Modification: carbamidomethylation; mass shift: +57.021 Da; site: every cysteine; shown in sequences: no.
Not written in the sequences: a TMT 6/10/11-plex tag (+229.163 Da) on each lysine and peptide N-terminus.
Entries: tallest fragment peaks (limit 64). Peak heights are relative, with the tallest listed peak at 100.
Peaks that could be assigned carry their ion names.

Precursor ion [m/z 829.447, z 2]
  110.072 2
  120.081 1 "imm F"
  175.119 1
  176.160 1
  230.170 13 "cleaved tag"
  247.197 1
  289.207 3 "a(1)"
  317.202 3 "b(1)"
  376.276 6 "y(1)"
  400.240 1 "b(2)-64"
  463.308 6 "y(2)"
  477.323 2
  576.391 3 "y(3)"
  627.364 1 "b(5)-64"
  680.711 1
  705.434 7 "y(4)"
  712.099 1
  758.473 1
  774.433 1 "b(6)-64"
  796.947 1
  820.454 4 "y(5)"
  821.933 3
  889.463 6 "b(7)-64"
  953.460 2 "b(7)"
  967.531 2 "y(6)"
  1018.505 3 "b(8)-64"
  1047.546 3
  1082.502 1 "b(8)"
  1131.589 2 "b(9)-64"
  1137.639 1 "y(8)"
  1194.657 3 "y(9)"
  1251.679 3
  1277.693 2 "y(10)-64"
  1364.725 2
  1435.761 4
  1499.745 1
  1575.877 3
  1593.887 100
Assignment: SM(+15.99)GGLFDEISK
Match probability: 0.99
Also possible: -
Theoretical neutral mass: 1656.8799 Da; Matched intensity: 35%; Bond coverage: 9 of 10; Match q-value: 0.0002; From protein: NAD-dependent protein deacetylase (cobB, P66815); Measured neutral mass: 1656.879 Da; Order not fixed by the main ion series: G4-L5

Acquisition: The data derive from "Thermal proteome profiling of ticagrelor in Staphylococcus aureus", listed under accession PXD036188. In terms of species, the sample is from Staphylococcus aureus. Sample details: tmt mix: ticagrelor doses and temperatures (2D thermal proteome profiling). Enzyme: trypsin. The experiment used Q Exactive as its mass spectrometer.